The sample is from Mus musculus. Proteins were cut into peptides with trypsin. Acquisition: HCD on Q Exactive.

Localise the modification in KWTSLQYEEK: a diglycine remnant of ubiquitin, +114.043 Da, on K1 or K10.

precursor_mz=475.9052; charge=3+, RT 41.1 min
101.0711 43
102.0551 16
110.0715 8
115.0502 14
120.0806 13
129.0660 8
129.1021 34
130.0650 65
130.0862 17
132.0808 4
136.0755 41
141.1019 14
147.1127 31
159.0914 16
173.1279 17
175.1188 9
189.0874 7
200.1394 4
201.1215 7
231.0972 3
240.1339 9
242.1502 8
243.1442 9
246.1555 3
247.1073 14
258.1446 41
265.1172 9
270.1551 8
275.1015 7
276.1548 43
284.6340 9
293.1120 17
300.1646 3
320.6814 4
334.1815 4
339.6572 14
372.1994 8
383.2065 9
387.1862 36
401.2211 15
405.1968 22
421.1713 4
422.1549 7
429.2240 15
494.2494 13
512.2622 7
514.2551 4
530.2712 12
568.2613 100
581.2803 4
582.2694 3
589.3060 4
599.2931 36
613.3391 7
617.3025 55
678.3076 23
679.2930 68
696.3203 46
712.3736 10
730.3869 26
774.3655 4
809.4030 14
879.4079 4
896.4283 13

y4 at 568.2613, b4 at 617.3025 and y5 at 696.3203: consistent with K1, not with K10. The modification is on K1: K(+114.04)WTSLQYEEK.

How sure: firm
Ions assigned:
y4: 568.2613
y5-NH3: 679.2930
b4: 617.3025
y5: 696.3203
y2: 276.1548
Q immonium: 101.0711
Y immonium: 136.0755
y2-H2O: 258.1446
b4-H2O: 599.2931
y3-H2O: 387.1862
y1-H2O: 129.1021
y1: 147.1127
b5: 730.3869
y5-H2O: 678.3076
y3: 405.1968
internal-YE: 293.1120
internal-SL-CO: 173.1279
y1-NH3: 130.0862
E immonium: 102.0551
W immonium: 159.0914
b2: 429.2240
y6: 809.4030
y5-H2O++: 339.6572
y7: 896.4283
b3: 530.2712
b5-H2O: 712.3736
y4++: 284.6340
internal-YE-CO: 265.1172
internal-LQ: 242.1502
internal-TS: 189.0874
internal-YEE: 422.1549
b3-H2O: 512.2622
internal-SL: 201.1215
internal-YE-H2O: 275.1015
y7-NH3: 879.4079
a4: 589.3060
internal-QYE: 421.1713